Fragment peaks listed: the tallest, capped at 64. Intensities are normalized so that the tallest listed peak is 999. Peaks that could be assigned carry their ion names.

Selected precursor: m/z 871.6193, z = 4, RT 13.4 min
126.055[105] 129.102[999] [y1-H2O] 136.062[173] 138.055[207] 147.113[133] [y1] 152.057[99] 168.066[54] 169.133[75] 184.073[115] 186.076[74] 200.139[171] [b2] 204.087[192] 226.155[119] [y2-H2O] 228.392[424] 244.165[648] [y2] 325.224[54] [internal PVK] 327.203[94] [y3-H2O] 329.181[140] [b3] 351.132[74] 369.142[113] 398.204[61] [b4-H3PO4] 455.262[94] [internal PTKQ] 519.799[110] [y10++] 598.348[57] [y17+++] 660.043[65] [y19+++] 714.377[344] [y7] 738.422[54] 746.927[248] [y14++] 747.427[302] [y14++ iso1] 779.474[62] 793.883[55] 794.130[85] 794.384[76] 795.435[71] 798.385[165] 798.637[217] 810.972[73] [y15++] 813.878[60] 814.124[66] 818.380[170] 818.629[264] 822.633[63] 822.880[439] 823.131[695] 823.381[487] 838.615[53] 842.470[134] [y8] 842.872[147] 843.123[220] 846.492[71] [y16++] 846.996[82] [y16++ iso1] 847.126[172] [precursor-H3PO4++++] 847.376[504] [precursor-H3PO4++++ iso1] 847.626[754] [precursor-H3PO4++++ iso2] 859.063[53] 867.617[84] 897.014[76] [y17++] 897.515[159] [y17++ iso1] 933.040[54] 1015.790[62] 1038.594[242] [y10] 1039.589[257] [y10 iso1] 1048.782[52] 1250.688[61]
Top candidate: KAES(+79.97)S(+79.97)DDS(+79.97)DSEDNATAKPTKQPVKPSNATPK
Match probability: 0.25
Also possible: KAES(+79.97)S(+79.97)DDSDS(+79.97)EDNATAKPTKQPVKPSNATPK (0.25); KAES(+79.97)SDDS(+79.97)DS(+79.97)EDNATAKPTKQPVKPSNATPK (0.20); KAESS(+79.97)DDS(+79.97)DS(+79.97)EDNATAKPTKQPVKPSNATPK (0.15)
Source protein: Nucleolar protein dao-5 isoform X1 (LOC118281650, A0A9R0DKC0)
Protein positions: 123-153
Taxon: Spodoptera frugiperda
Observed mass: 3482.448 Da

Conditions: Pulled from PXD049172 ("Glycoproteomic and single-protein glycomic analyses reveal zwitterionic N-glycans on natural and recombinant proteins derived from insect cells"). Species in the dataset: Spodoptera frugiperda and Trichoplusia ni. Conditions of this sample: strain: Sf9; material: whole cell lysate; medium: IPL-41 medium without additives; time: 4 days; extract: tryptic glycopeptides, IP-HILIC enriched; fraction: IP-HILIC fraction 37. Digestion was done with trypsin. The mass spectrometer used for acquisition was Orbitrap Exploris 480.